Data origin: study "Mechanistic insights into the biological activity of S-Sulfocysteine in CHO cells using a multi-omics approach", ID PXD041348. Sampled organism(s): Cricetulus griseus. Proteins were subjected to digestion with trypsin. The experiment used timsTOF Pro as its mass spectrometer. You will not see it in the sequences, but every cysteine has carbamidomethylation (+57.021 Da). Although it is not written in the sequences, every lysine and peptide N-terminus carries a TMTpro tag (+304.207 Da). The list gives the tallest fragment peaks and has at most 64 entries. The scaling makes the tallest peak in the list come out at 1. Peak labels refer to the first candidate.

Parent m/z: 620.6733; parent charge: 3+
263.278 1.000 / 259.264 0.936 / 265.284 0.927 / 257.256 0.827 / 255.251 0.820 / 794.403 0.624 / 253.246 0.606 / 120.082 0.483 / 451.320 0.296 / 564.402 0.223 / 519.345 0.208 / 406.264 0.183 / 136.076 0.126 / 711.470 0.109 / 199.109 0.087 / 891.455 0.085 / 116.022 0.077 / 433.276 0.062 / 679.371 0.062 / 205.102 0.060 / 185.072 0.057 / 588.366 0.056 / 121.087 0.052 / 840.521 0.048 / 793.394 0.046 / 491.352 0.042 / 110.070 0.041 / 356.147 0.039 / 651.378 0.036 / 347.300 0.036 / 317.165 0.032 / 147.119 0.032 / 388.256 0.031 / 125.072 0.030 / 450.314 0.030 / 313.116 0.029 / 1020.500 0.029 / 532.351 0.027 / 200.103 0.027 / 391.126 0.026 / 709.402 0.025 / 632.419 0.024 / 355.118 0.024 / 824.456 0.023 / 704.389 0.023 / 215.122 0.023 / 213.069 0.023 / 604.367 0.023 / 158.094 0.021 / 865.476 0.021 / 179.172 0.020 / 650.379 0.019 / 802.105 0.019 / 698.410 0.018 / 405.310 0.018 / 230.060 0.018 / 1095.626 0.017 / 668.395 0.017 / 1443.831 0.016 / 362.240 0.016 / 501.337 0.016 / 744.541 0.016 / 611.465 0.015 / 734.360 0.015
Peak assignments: 120.082 = F immonium, 121.087 = F immonium 13C, 356.147 = int PEE, 406.264 = b1, 451.320 = y1, 491.352 = a2, 501.337 = b2-H2O, 519.345 = b2, 564.402 = y2, 651.378 = a3, 679.371 = b3, 711.470 = y3, 794.403 = b4, 840.521 = y4, 891.455 = b5, 1020.500 = b6
Ranked matches:
  TICDPEEFLK: firm, 99%
Formula: C71[13C]14H136N14[15N]4O25S
Explained intensity: 28%
Bond coverage: 9 of 9
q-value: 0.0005
Measured neutral mass: 1858.998 Da
Stretches of unproven order: none